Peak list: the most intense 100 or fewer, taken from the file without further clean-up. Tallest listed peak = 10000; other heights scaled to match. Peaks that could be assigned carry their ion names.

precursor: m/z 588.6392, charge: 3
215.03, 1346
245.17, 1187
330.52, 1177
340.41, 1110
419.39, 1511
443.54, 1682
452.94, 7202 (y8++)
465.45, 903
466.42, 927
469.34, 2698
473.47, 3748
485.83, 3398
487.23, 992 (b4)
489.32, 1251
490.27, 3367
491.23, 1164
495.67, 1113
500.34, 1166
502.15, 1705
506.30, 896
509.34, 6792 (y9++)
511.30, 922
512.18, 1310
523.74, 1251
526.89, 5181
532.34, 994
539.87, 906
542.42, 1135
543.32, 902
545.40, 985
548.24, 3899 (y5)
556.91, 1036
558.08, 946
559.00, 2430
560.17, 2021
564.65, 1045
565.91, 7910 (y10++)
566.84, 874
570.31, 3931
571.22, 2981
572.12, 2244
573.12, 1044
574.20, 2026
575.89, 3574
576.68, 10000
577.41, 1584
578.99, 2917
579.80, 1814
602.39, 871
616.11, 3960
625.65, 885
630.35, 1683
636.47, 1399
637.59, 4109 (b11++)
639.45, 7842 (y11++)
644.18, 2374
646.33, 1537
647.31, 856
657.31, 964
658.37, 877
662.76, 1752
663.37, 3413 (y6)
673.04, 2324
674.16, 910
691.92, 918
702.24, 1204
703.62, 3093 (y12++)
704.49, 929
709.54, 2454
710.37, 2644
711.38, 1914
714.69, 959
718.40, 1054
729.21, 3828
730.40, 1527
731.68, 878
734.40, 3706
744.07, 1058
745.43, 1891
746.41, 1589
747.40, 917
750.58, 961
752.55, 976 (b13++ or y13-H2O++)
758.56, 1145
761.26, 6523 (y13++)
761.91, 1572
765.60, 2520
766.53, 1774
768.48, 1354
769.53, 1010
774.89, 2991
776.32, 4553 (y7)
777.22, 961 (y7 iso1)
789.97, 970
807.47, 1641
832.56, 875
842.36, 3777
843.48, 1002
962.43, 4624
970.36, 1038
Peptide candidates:
1) EIDEFLLKLDGTENK - confident, 99%
Modifications: none
Molecular formula: C78H126N18O28
Calculated mass: 1762.8989 Da
Mass error: -1.8 ppm
Matched intensity: 27%
Cleavages seen: 10 of 14
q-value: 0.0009
Organism: Bemisia tabaci
Neutral mass: 1762.896 Da

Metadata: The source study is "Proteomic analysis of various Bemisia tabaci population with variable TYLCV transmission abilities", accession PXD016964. Sample origin: Bemisia tabaci. Experimental condition: material: whole adult insects; medium: cotton seedlings. The protein sample was treated with trypsin for digestion. Instrument used: LTQ Orbitrap Velos. MS2 resolution: low (0.5 m/z tolerance).